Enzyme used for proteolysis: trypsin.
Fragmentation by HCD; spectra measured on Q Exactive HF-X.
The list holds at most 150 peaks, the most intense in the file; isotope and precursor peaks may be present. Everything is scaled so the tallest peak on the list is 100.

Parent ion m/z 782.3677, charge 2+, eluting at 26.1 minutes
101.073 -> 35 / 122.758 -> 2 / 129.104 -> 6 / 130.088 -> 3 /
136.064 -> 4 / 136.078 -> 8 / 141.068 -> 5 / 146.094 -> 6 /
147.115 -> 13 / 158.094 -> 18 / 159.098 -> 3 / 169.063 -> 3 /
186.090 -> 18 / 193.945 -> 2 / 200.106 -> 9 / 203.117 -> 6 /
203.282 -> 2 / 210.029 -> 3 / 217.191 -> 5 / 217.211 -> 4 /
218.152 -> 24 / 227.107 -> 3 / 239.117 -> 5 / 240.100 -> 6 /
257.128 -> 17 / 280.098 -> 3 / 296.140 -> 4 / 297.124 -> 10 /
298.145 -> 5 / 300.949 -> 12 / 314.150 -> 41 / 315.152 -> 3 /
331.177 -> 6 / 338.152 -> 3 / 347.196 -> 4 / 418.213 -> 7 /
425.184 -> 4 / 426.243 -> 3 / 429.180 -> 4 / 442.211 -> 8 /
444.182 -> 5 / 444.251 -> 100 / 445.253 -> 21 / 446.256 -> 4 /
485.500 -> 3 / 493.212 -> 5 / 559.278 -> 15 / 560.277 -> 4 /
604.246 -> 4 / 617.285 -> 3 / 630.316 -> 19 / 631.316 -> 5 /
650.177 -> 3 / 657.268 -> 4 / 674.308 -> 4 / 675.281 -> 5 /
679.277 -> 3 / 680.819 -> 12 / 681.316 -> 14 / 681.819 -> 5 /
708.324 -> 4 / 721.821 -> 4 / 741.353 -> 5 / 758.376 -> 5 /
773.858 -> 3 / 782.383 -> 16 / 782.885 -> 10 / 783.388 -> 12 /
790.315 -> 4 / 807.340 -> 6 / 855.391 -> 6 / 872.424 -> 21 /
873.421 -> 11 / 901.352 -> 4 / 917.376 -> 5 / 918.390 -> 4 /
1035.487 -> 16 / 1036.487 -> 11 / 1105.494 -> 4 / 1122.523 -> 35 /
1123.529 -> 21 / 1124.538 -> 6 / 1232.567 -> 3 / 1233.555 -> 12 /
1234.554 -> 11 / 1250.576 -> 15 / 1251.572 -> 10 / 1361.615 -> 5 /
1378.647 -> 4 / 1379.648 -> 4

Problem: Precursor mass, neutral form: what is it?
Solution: The calculation (m/z − 1.00728) × 2 returns 1562.721 Da.

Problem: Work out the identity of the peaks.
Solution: 101.07 [Imm-Q], 129.10 [y1-H2O], 130.09 [y1-NH3], 136.08 [Imm-Y], 147.12 [y1], 158.09 [a2], 159.10 [a2 13C], 169.06 [b2-NH3], 186.09 [b2], 200.11 [internal-AQ], 218.15 [y2], 227.11 [internal-PE], 257.13 [internal-QQ], 296.14 [b3-H2O], 297.12 [b3-NH3], 298.15 [internal-PEA], 314.15 [b3], 315.15 [b3 13C], 347.20 [y3], 425.18 [b4-NH3], 426.24 [y4-H2O], 429.18 [internal-NQAD], 442.21 [b4], 444.25 [y4], 445.25 [y4 13C], 446.26 [y4 13C2], 493.21 [internal-QSYN], 559.28 [y5], 560.28 [y5 13C], 617.29 [y11-NH3^2+], 630.32 [y6], 631.32 [y6 13C], 675.28 [b6-NH3], 680.82 [y12-H2O^2+], 681.32 [y12-NH3^2+], 681.82 [y12-NH3^2+ 13C], 741.35 [y7-NH3], 758.38 [y7], 773.86 [parent-NH3^2+], 855.39 [y8-NH3], 872.42 [y8], 873.42 [y8 13C], 917.38 [b8-NH3], 1035.49 [y9], 1036.49 [y9 13C], 1105.49 [y10-NH3], 1122.52 [y10], 1123.53 [y10 13C], 1124.54 [y10 13C2], 1232.57 [y11-H2O], 1233.56 [y11-NH3], 1234.55 [y11-NH3 13C], 1250.58 [y11], 1251.57 [y11 13C], 1361.62 [y12-NH3], 1378.65 [y12], 1379.65 [y12 13C]

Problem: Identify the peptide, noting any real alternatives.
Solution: NAQQSYNQADPEAK (99%)

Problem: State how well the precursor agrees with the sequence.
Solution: m/z calculated: 782.3553. Resulting error: +15.8 ppm.

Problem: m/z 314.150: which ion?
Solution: The m/z 314.150 peak is b3, meaning the first 3 residues (NAQ), charge 1+.

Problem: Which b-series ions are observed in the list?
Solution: b2, b3 and b4.

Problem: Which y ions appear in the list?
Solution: y1, y2, y3, y4, y5, y6, y7, y8, y9, y10, y11 and y12.